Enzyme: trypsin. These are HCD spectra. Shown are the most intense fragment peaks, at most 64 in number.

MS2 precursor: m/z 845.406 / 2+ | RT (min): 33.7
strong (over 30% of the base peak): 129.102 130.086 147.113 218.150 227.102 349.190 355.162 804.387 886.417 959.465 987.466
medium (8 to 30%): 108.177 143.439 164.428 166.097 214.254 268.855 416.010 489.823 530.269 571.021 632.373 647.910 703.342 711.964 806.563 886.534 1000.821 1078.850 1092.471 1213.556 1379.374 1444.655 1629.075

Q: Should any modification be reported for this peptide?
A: No.

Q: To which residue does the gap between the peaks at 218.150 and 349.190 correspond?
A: Measured gap 131.040 versus residue mass 131.040: a match to methionine (M).

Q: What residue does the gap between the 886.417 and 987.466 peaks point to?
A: The residue mass of threonine (T) is 101.048, which matches the gap of 101.049.

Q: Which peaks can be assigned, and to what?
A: 987.466 b9, 218.150 y2, 147.113 y1, 227.102 PE internal, 349.190 y3, 129.102 y1-H2O, 130.086 y1-NH3, 355.162 PEQ internal, 804.387 y7, 886.417 b8, 959.465 a9, 1213.556 b11, 530.269 b5, 703.342 y6

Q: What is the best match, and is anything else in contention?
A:
  TNGTRPQMTPEQMAK - 0.98

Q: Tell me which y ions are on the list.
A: y1, y2, y3, y6 and y7.

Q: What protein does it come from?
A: Unconventional myosin-VI (Myo6, V9GX76), residues 1046 to 1060.